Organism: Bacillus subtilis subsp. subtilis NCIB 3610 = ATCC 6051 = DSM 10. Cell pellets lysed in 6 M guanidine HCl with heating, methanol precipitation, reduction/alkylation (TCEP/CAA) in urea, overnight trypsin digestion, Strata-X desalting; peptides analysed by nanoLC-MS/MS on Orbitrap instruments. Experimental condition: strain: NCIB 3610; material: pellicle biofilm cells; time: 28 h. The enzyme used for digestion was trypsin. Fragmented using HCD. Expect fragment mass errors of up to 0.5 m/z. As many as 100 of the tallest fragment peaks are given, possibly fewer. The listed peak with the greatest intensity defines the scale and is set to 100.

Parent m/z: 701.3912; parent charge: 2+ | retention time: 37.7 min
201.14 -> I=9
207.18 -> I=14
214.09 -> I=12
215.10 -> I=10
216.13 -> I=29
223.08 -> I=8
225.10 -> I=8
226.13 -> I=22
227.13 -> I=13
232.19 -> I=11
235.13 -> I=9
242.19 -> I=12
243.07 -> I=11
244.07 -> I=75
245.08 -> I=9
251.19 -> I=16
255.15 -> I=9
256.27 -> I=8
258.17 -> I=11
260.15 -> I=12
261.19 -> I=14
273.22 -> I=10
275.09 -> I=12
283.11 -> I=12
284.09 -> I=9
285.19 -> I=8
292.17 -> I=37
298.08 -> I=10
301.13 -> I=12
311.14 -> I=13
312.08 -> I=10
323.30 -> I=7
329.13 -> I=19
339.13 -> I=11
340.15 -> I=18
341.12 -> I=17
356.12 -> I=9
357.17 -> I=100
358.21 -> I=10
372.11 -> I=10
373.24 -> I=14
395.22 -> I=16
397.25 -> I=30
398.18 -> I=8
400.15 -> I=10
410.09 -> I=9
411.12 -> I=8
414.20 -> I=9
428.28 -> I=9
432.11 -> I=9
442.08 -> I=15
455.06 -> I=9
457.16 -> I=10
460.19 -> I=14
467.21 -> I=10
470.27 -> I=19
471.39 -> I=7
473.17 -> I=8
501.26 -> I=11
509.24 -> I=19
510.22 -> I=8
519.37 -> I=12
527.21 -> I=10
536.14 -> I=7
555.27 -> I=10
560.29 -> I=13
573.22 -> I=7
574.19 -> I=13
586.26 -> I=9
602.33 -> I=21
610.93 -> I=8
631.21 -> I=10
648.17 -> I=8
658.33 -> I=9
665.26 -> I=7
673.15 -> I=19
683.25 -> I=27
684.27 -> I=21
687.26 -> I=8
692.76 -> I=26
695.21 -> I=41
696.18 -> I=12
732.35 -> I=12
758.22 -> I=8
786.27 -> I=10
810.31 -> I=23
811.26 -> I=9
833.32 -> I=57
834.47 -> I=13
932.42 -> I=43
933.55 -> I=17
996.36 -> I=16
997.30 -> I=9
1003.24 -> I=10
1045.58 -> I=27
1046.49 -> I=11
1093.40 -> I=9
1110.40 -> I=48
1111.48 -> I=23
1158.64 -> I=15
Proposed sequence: NELLVTTAYHLK
P(correct): 99%
Alternatives: none
Chemical formula: C64H104N16O19; Error: +1.1 ppm; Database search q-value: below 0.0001; Protein match: Purine catabolism regulatory protein (pucR, O32138); Position in protein: 46-57; Protein's organism: Bacillus subtilis
Peak annotations: 216.13 is a2 | 226.13 is b2-H2O | 242.19 is y2-H2O | 244.07 is b2 | 260.15 is y2 | 329.13 is a3 | 339.13 is b3-H2O | 340.15 is b3-NH3 | 357.17 is b3 | 358.21 is b3 isotope | 397.25 is y3 | 398.18 is y3 isotope | 470.27 is b4 | 471.39 is b4 isotope | 560.29 is y4 | 631.21 is y5 | 732.35 is y6 | 833.32 is y7 | 834.47 is y7 isotope | 932.42 is y8 | 933.55 is y8 isotope | 1045.58 is y9 | 1046.49 is y9 isotope | 1158.64 is y10